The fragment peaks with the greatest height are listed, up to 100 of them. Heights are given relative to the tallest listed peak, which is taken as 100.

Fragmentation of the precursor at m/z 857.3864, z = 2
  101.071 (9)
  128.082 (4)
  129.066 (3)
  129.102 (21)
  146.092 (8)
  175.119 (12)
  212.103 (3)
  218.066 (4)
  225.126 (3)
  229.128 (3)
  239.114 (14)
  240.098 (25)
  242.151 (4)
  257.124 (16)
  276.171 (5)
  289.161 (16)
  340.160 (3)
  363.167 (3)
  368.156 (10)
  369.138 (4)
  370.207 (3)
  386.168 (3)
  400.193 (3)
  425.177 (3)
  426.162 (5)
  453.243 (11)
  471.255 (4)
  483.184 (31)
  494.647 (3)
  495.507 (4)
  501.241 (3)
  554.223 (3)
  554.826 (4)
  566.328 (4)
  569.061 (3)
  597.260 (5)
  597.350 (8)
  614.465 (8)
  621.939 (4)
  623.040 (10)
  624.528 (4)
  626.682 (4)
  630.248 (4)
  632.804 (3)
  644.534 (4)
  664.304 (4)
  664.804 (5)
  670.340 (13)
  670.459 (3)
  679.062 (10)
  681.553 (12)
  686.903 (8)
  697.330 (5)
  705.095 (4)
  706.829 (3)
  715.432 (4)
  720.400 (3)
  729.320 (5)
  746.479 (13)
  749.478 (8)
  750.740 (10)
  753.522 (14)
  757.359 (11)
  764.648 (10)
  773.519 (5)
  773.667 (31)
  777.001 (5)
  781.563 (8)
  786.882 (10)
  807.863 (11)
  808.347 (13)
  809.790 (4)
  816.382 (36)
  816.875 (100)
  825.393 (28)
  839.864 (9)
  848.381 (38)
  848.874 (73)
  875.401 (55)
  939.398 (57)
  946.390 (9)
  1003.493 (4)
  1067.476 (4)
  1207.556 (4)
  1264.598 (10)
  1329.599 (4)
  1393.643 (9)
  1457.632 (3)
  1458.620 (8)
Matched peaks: 175.119 is y1 +R; 289.161 is y2 +N; 939.398 is y7; 1067.476 is y8 +K; 664.804 is y11++ +GGF; 1457.632 is y12 +E; 729.320 is y12++; 257.124 is b2 +QQ; 386.168 is b3 +E; 400.193 is y3-H2O; 501.241 is y4-CH4SO; 664.304 is y5-CH4SO; 875.401 is y7-CH4SO; 1003.493 is y8-CH4SO; 1264.598 is y11-CH4SO; 632.804 is y11-CH4SO++; 1393.643 is y12-CH4SO; 697.330 is y12-CH4SO++; 239.114 is b2-H2O; 240.098 is b2-NH3; 368.156 is b3-H2O; 369.138 is b3-NH3; 425.177 is b4-H2O; 426.162 is b4-NH3; 483.184 is b5-NH3; 630.248 is b6-NH3; 757.359 is b7-H2O; 101.071 is a1; 229.128 is a2; 848.381 is parent-H2O++; 848.874 is parent-NH3++
Assignment: QQEGGFKPNYM(+15.99)ENR
Conf.: fairly confident, 90%
Matched intensity: 45%; Protein: Paraspeckle component 1 (Pspc1, Q8R326); Organism: Mus musculus

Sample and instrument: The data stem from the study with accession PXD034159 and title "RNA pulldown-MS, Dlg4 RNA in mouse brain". In terms of species, the sample is from Mus musculus. Adult mouse brain lysate incubated with 5'-biotin RNA probes (A or m6A) on streptavidin-agarose, washed, eluted with free biotin; LC-MS/MS on Q Exactive HF, some runs by MudPIT. Sample details: material: brain lysate; extract: RNA pulldown eluate (biotin elution). Peptides were produced with trypsin as the protease. The instrument was Q Exactive HF.